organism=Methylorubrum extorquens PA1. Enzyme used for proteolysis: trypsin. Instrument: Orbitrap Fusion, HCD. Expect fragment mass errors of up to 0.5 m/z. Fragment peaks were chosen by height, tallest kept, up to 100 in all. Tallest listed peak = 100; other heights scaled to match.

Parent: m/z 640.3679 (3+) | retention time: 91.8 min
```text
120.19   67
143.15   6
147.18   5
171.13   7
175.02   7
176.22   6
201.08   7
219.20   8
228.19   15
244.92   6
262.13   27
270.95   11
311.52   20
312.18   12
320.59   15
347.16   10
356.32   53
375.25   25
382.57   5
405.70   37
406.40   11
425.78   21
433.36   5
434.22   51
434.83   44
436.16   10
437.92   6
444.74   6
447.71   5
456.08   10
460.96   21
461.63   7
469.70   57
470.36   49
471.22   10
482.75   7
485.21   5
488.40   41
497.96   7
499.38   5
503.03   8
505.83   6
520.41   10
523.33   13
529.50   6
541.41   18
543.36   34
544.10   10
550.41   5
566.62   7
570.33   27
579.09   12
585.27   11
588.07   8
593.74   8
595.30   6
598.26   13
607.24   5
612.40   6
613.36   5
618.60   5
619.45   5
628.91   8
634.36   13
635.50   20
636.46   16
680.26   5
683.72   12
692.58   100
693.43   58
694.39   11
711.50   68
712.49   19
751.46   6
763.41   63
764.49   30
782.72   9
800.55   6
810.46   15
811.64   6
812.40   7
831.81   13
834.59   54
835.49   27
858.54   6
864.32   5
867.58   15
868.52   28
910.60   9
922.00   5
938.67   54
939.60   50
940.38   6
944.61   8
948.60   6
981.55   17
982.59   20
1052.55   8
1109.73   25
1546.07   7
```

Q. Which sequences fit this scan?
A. RSPVTVAVGAFAAGFLLSR (high)

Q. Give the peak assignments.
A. y6 (692.58), b7 (711.50), Imm-F (120.19), y7 (763.41), y6 M+1 (693.43), b10++ (469.70), y8 (834.59), b10 (938.67), b7++ (356.32), b9++ (434.22), y4 (488.40), b8++ (405.70), b11++ (543.36), y7 M+1 (764.49), y8 M+1 (835.49), y2 (262.13), y11 (1109.73), y3 (375.25), b10-H2O++ (460.96), y5 (635.50), b7 M+1 (712.49), b5 (541.41), y9 (981.55), b8 (810.46), b9 (867.58), b5-H2O (523.33), b12++ (579.09), y10 (1052.55), b3++ (171.13), b8 M+1 (811.64), y4++ (244.92)